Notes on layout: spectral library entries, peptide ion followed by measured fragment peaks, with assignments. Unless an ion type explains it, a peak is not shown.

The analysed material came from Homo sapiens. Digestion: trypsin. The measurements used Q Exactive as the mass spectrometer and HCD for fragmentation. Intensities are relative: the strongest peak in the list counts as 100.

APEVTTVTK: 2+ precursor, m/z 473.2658
m=102.055 h=4 [imm. E]
m=129.102 h=21 [y1-H2O]
m=130.086 h=10 [y1-NH3]
m=141.102 h=37 [a2]
m=147.112 h=16 [y1]
m=169.097 h=23 [b2]
m=183.113 h=4 [int VT-H2O]
m=199.107 h=23 [int PE-CO]
m=201.123 h=5 [int VT]
m=227.102 h=35 [int PE]
m=230.150 h=6 [y2-H2O]
m=248.160 h=27 [y2]
m=284.160 h=7 [int VTT-H2O]
m=298.139 h=12 [b3]
m=302.170 h=4 [int VTT]
m=326.170 h=12 [int PEV]
m=347.228 h=9 [y3]
m=403.218 h=3 [int TTVT]
m=427.218 h=3 [int PEVT]
m=428.742 h=11 [y8-H2O++]
m=431.213 h=3 [int EVTT]
m=437.746 h=100 [y8++]
m=448.276 h=10 [y4]
m=528.264 h=4 [int PEVTT]
m=549.323 h=34 [y5]
m=630.380 h=3 [y6-H2O]
m=648.391 h=58 [y6]
m=759.422 h=12 [y7-H2O]
m=777.432 h=75 [y7]
m=874.485 h=13 [y8]
Confidence: 99%

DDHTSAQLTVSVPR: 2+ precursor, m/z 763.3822
m=110.071 h=46 [imm. H]
m=175.119 h=14 [y1]
m=272.171 h=33 [y2]
m=350.109 h=18 [b3-H2O]
m=368.120 h=45 [b3]
m=458.271 h=19 [y4]
m=469.167 h=29 [b4]
m=538.188 h=13 [b5-H2O]
m=609.226 h=15 [b6-H2O]
m=639.349 h=31 [y12-H2O++]
m=648.355 h=25 [y12++]
m=658.387 h=29 [y6]
m=754.377 h=51 [precursor-H2O++]
m=755.292 h=14 [b7]
m=771.471 h=28 [y7]
m=899.529 h=45 [y8]
m=970.566 h=42 [y9]
m=1057.598 h=100 [y10]
m=1158.644 h=78 [y11]
Confidence: 99%

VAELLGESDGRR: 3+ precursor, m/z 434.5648
m=102.055 h=9 [imm. E]
m=112.087 h=7 [imm. R-NH3]
m=143.118 h=49 [a2]
m=171.112 h=44 [b2]
m=173.092 h=22 [int AE-CO]
m=175.119 h=29 [y1]
m=194.624 h=17 [y3++]
m=201.087 h=22 [int AE]
m=243.134 h=12 [y4-H2O++]
m=295.653 h=13 [y5++]
m=300.155 h=14 [b3]
m=314.170 h=16 [int AEL]
m=388.241 h=19 [y3]
m=388.685 h=40 [y7++]
m=445.227 h=55 [y8++]
m=501.769 h=58 [y9++]
m=557.285 h=28 [y10-H2O++]
m=566.290 h=83 [y10++]
m=572.289 h=7 [y5-H2O]
m=573.272 h=11 [y5-NH3]
m=601.808 h=100 [y11++]
m=758.351 h=14 [y7-H2O]
m=759.336 h=29 [y7-NH3]
m=776.362 h=5 [y7]
m=871.434 h=6 [y8-H2O]
m=872.420 h=11 [y8-NH3]
Confidence: 99%

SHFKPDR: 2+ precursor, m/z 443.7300
m=110.071 h=21 [imm. H]
m=158.092 h=3 [y1-NH3]
m=175.119 h=39 [y1]
m=197.103 h=15 [a2]
m=207.087 h=4 [b2-H2O]
m=225.098 h=80 [b2]
m=276.170 h=4 [int FK]
m=285.134 h=6 [int HF]
m=354.155 h=4 [b3-H2O]
m=370.171 h=24 [y3-NH3]
m=372.166 h=17 [b3]
m=387.198 h=25 [y3]
m=400.214 h=21 [y6++]
m=515.293 h=35 [y4]
m=644.347 h=3 [y5-H2O]
m=645.333 h=4 [y5-NH3]
m=662.360 h=100 [y5]
Confidence: 99%

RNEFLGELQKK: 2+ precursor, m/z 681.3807
m=101.071 h=14 [imm. Q]
m=102.055 h=7 [imm. E]
m=120.081 h=6 [imm. F]
m=129.102 h=100 [y1-H2O]
m=130.086 h=14 [y1-NH3]
m=147.112 h=28 [y1]
m=242.150 h=7 [int LQ]
m=257.197 h=6 [y2-H2O]
m=275.207 h=32 [y2]
m=385.255 h=6 [y3-H2O]
m=386.239 h=8 [y3-NH3]
m=400.194 h=9 [b3]
m=403.265 h=6 [y3]
m=516.348 h=9 [y4]
m=547.258 h=7 [b4]
m=660.344 h=17 [b5]
m=672.375 h=11 [precursor-H2O++]
m=672.867 h=37 [precursor-NH3++]
m=702.410 h=6 [y6]
m=717.365 h=12 [b6]
m=818.414 h=8 [a7]
m=846.407 h=76 [b7]
m=931.501 h=11 [a8]
m=959.491 h=45 [b8]
m=1059.556 h=24 [a9]
m=1070.523 h=6 [b9-NH3]
m=1087.549 h=91 [b9]
m=1215.643 h=27 [b10]
Confidence: 99%